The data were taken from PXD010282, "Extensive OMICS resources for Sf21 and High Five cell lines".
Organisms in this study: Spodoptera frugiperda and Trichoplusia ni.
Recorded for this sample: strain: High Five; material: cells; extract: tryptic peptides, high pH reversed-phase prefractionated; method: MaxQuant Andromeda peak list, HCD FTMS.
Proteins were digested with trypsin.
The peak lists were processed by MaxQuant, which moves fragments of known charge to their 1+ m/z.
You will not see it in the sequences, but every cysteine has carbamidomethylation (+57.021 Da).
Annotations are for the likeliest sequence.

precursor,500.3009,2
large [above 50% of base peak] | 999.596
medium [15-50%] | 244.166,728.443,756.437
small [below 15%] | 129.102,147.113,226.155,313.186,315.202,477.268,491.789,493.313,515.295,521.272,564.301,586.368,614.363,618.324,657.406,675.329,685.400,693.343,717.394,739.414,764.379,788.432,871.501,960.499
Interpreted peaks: 147.113 y1+ +K, 244.166 y2+ +P, 315.202 y3+ +A, 515.295 b5+, 614.363 b6+ +V, 685.400 b7+ +A, 756.437 b8+ +A, 129.102 y1-H2O+, 226.155 y2-H2O+, 739.414 b8-NH3+, 586.368 a6+, 657.406 a7+, 728.443 a8+, 491.789 p-NH3++, 999.596 p+
Possible identities:
- RLASSVAAPK - 0.99
Formula: C43H78N14O13
Theoretical neutral mass: 998.5873 Da
Error: -0.0 ppm
Intensity explained: 90%
Backbone bonds with an ion: 5 of 9
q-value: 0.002
Neutral mass: 998.587 Da